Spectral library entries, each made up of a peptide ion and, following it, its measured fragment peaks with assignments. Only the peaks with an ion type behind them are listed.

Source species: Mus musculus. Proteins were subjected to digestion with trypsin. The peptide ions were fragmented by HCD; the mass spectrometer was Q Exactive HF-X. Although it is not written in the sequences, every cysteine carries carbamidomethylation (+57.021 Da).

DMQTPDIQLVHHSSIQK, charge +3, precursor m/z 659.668
mz:101.071 int:0.444 [Q immonium]
mz:104.053 int:0.177 [M immonium]
mz:110.072 int:0.169 [H immonium]
mz:129.103 int:0.546 [y1-H2O]
mz:130.087 int:0.154 [y1-NH3]
mz:147.113 int:0.346 [y1]
mz:219.080 int:0.862 [a2]
mz:247.075 int:0.317 [b2]
mz:257.161 int:0.073 [y2-H2O]
mz:258.144 int:0.136 [y2-NH3]
mz:275.172 int:0.109 [y2]
mz:326.171 int:0.082 [PDI internal]
mz:375.133 int:0.191 [b3]
mz:454.231 int:0.093 [PDIQ internal]
mz:476.183 int:0.127 [b4]
mz:567.317 int:0.085 [PDIQL internal]
mz:645.372 int:0.214 [y11(2+)]
mz:699.380 int:0.159 [y6]
mz:702.886 int:0.107 [y12(2+)]
mz:751.411 int:1.000 [y13(2+)]
mz:793.417 int:0.062 [y14-NH3(2+)]
mz:801.935 int:0.476 [y14(2+)]
mz:836.440 int:0.237 [y7]
mz:856.958 int:0.077 [y15-H2O(2+)]
mz:857.454 int:0.270 [y15-NH3(2+)]
mz:935.508 int:0.105 [y8]
mz:1048.588 int:0.080 [y9]
P(correct): 99%

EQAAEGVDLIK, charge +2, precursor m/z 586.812
mz:101.071 int:0.121 [Q immonium]
mz:102.055 int:0.283 [a1]
mz:129.102 int:0.927 [y1-H2O]
mz:130.087 int:0.145 [y1-NH3]
mz:147.113 int:0.409 [y1]
mz:240.098 int:0.864 [b2-H2O]
mz:241.082 int:0.088 [b2-NH3]
mz:258.109 int:0.286 [b2]
mz:260.198 int:0.164 [y2]
mz:272.124 int:0.156 [AAE internal]
mz:311.135 int:1.000 [b3-H2O]
mz:329.148 int:0.103 [b3]
mz:373.279 int:0.125 [y3]
mz:382.172 int:0.219 [b4-H2O]
mz:383.159 int:0.095 [b4-NH3]
mz:385.207 int:0.246 [GVDL internal]
mz:488.309 int:0.167 [y4]
mz:644.399 int:0.739 [y6]
mz:685.321 int:0.112 [b7]
mz:755.433 int:0.152 [y7-H2O]
mz:773.443 int:0.492 [y7]
mz:844.477 int:0.455 [y8]
mz:915.515 int:0.657 [y9]
P(correct): 99%

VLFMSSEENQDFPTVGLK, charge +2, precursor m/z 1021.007
mz:120.081 int:0.287 [F immonium]
mz:129.102 int:0.090 [y1-H2O]
mz:130.087 int:0.070 [y1-NH3]
mz:147.113 int:0.201 [y1]
mz:185.165 int:0.292 [a2]
mz:201.125 int:0.026 [TV internal]
mz:213.160 int:0.666 [b2]
mz:219.081 int:0.036 [MS internal]
mz:233.165 int:0.028 [LF-CO internal]
mz:251.122 int:0.117 [FM-CO internal]
mz:260.197 int:0.054 [y2]
mz:261.160 int:0.082 [LF internal]
mz:279.116 int:0.119 [FM internal]
mz:317.218 int:0.702 [y3]
mz:348.138 int:0.049 [FMS-H2O internal]
mz:355.198 int:0.028 [PTVG internal]
mz:360.228 int:0.655 [b3]
mz:366.148 int:0.095 [FMS internal]
mz:392.202 int:0.028 [LFM internal]
mz:416.286 int:0.138 [y4]
mz:463.274 int:0.035 [a4]
mz:468.286 int:0.032 [PTVGL internal]
mz:479.232 int:0.030 [LFMS internal]
mz:491.269 int:0.041 [b4]
mz:517.340 int:0.068 [y5]
mz:560.288 int:0.038 [b5-H2O]
mz:578.299 int:0.045 [b5]
mz:596.377 int:0.039 [y6-H2O]
mz:614.388 int:1.000 [y6]
mz:647.314 int:0.029 [b6-H2O]
mz:761.455 int:0.380 [y7]
mz:776.364 int:0.043 [b7-H2O]
mz:794.374 int:0.033 [b7]
mz:841.393 int:0.034 [y15(2+)]
mz:876.485 int:0.237 [y8]
mz:906.414 int:0.045 [y16-NH3(2+)]
mz:914.918 int:0.036 [y16(2+)]
mz:923.419 int:0.041 [b8]
mz:987.520 int:0.061 [y9-NH3]
mz:1004.545 int:0.127 [y9]
mz:1037.474 int:0.031 [b9]
mz:1101.549 int:0.038 [y10-NH3]
mz:1118.584 int:0.278 [y10]
mz:1165.518 int:0.035 [b10]
mz:1229.623 int:0.050 [y11-H2O]
mz:1230.594 int:0.033 [y11-NH3]
mz:1247.631 int:0.229 [y11]
mz:1280.551 int:0.036 [b11]
mz:1358.644 int:0.032 [y12-H2O]
mz:1359.636 int:0.048 [y12-NH3]
mz:1376.673 int:0.128 [y12]
mz:1427.623 int:0.030 [b12]
mz:1446.673 int:0.030 [y13-NH3]
mz:1463.694 int:0.215 [y13]
mz:1532.713 int:0.032 [y14-H2O]
mz:1550.733 int:0.287 [y14]
mz:1681.763 int:0.062 [y15]
P(correct): 99%

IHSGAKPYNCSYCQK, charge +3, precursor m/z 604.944
mz:110.072 int:0.266 [H immonium]
mz:129.102 int:1.000 [y1-H2O]
mz:130.086 int:0.099 [y1-NH3]
mz:133.044 int:0.063 [C(cam) immonium]
mz:136.076 int:0.095 [Y immonium]
mz:147.113 int:0.127 [y1]
mz:223.155 int:0.166 [a2]
mz:251.150 int:0.534 [b2]
mz:435.202 int:0.077 [y3]
mz:567.248 int:0.602 [y14(3+)]
mz:598.940 int:0.103 [p-H2O(3+)]
mz:599.272 int:0.217 [p-NH3(3+)]
mz:674.299 int:0.106 [y10(2+)]
mz:685.304 int:0.084 [y5]
mz:738.326 int:0.101 [y12(2+)]
mz:773.337 int:0.078 [y13-NH3(2+)]
mz:781.841 int:0.482 [y13(2+)]
mz:845.325 int:0.082 [y6]
mz:959.374 int:0.090 [y7]
mz:1219.483 int:0.347 [y9]
P(correct): 99%

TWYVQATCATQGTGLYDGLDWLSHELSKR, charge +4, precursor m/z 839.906
mz:101.071 int:0.108 [Q immonium]
mz:133.043 int:0.112 [C(cam) immonium]
mz:136.076 int:0.557 [Y immonium]
mz:159.092 int:0.261 [W immonium]
mz:175.119 int:0.197 [y1]
mz:228.134 int:0.088 [VQ internal]
mz:230.114 int:0.090 [TQ internal]
mz:235.144 int:0.115 [YV-CO internal]
mz:260.139 int:0.596 [a2]
mz:263.138 int:0.060 [YV internal]
mz:288.135 int:1.000 [b2]
mz:315.111 int:0.084 [ATC-H2O internal]
mz:333.121 int:0.099 [ATC internal]
mz:390.245 int:0.069 [y3]
mz:391.198 int:0.120 [YVQ internal]
mz:451.200 int:0.528 [b3]
mz:550.265 int:0.155 [b4]
mz:632.372 int:0.071 [y5]
mz:678.318 int:0.082 [b5]
mz:720.884 int:0.298 [y12(2+)]
mz:749.364 int:0.123 [b6]
mz:778.396 int:0.251 [y13(2+)]
mz:832.392 int:0.099 [b7-H2O]
mz:850.403 int:0.078 [b7]
mz:856.463 int:0.167 [y7]
mz:859.927 int:0.385 [y14(2+)]
mz:916.472 int:0.139 [y15(2+)]
mz:944.984 int:0.510 [y16(2+)]
mz:969.536 int:0.073 [y8]
mz:995.507 int:0.226 [y17(2+)]
mz:1015.013 int:0.225 [y18-H2O(2+)]
mz:1024.016 int:0.915 [y18(2+)]
mz:1079.046 int:0.121 [y19-H2O(2+)]
mz:1079.535 int:0.347 [y19-NH3(2+)]
mz:1088.043 int:0.141 [y19(2+)]
mz:1130.071 int:0.124 [y20-NH3(2+)]
mz:1138.576 int:0.198 [y20(2+)]
mz:1155.617 int:0.086 [y9]
mz:1156.612 int:0.092 [y9+i]
mz:1165.074 int:0.059 [y21-H2O(2+)]
mz:1165.576 int:0.114 [y21-NH3(2+)]
mz:1174.075 int:0.080 [y21(2+)]
mz:1174.584 int:0.149 [y21(2+)+i]
mz:1245.594 int:0.100 [y22-NH3(2+)]
mz:1270.652 int:0.075 [y10]
mz:1331.625 int:0.061 [y24-NH3(2+)]
mz:1440.748 int:0.081 [y12]
P(correct): 99%